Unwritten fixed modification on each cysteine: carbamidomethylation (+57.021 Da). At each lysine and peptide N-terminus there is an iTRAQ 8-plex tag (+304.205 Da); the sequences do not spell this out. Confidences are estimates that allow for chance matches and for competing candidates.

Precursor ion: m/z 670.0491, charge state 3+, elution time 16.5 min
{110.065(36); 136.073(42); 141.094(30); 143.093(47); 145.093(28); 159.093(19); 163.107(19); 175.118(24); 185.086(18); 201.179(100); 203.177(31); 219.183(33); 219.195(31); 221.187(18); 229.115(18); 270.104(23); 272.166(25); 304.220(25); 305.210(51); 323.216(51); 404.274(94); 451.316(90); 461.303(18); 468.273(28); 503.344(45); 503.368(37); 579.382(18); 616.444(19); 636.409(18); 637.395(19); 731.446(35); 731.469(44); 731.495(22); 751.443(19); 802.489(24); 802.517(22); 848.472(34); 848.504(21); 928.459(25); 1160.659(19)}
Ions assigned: b(1)+ 404.274, y(1)+ 451.316, b(2)+ 503.344, y(2)+ 579.382, b(3)+ 616.444, y(3)+ 636.409, b(4)+ 731.469, b(5)+ 802.489, y(5)+ 848.472, b(9)+ 1160.659
Peptide call: VVIDAATADPDGQK
Chance of being right: 99%
Mods: only the fixed ones
Elemental formula: C73[13C]14H146N22[15N]2O29
Calculated mass: 2007.1098 Da
Error: +7.8 ppm
Backbone bonds with an ion: 9 of 13
Source protein: ATP citrate synthase (Ahy_A05g025243, A0A445D8E6)
Protein positions: 328-341
Protein's organism: Arachis hypogaea
Neutral mass: 2007.125 Da
Stretches of unproven order: A6-D9, P10-D11

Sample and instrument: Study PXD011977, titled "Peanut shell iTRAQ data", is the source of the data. Material from Arachis hypogaea was analysed. Recorded for this sample: run type: fraction series; material: shell; extract: high-pH reversed-phase peptide fraction; itraq channels: mixed treatment conditions. Peptides were produced with trypsin as the protease. Instrument for these spectra: TripleTOF 5600.